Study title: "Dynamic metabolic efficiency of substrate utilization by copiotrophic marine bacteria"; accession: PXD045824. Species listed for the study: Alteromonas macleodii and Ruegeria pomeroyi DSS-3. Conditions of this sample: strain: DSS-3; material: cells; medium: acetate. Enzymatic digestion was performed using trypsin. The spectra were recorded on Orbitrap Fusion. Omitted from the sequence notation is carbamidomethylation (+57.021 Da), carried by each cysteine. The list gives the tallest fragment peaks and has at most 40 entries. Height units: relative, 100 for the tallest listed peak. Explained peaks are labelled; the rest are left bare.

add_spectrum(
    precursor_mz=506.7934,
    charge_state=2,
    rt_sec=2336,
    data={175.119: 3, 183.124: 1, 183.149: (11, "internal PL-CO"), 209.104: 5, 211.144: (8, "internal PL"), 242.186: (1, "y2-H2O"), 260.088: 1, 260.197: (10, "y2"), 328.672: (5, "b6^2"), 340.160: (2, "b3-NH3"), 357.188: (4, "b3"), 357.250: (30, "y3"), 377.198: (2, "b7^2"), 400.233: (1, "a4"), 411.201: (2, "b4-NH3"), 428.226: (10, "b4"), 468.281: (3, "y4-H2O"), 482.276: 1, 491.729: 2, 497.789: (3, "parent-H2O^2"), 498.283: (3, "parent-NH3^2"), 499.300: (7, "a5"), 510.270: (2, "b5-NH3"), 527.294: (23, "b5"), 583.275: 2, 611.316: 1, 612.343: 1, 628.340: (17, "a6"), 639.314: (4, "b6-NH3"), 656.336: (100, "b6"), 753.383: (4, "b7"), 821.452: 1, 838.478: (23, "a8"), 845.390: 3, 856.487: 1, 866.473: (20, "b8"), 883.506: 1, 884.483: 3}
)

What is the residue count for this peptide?
9 residues in total.

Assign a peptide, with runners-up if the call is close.
1. RAEAVEPLK: 99%

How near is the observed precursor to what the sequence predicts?
With a calculated m/z of 506.7929, the error comes to +0.9 ppm.